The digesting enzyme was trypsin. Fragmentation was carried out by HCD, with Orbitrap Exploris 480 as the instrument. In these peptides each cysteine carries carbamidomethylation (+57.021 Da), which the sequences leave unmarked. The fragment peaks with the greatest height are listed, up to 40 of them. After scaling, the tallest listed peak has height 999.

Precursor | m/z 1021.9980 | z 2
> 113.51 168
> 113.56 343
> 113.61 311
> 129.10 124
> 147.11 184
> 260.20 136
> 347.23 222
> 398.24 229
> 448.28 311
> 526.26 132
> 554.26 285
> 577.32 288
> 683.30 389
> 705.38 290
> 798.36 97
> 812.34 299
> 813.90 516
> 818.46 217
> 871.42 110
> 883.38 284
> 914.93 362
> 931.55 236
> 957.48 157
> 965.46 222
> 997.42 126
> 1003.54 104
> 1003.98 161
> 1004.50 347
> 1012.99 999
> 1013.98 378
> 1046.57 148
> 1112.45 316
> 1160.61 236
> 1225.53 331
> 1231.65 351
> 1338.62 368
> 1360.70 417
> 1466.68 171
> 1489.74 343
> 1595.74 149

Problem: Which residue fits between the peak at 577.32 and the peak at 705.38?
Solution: The spacing comes out at 128.06. That corresponds to glutamine (Q), residue mass 128.06.

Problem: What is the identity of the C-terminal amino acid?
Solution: K (lysine).

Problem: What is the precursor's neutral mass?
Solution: Subtract 1.00728 from the m/z and multiply the result by 2: 2041.981 Da.

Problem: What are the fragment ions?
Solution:
147.11  y1
260.20  y2
347.23  y3
448.28  y4
577.32  y5
705.38  y6
818.46  y7
931.55  y8
1046.57  y9
1160.61  y10
1231.65  y11
1360.70  y12
1489.74  y13
813.90  y14²⁺
871.42  y15²⁺
914.93  y16²⁺
965.46  y17²⁺
554.26  b5
683.30  b6
812.34  b7
883.38  b8
997.42  b9
1112.45  b10
1225.53  b11
1338.62  b12
1466.68  b13
1595.74  b14
798.36  b14²⁺
129.10  y1-H2O
526.26  a5
1012.99  p-H2O²⁺

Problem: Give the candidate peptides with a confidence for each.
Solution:
1) LTSDHEEANDLLQETSLK | 0.99

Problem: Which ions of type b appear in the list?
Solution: b5, b6, b7, b8, b9, b10, b11, b12, b13 and b14.

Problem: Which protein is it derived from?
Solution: Sigma-70 region 2 (HMPREF2531_04625, A0A139KTP6, Bacteroides intestinalis), residues 27 to 44 (shared; other genes: 3).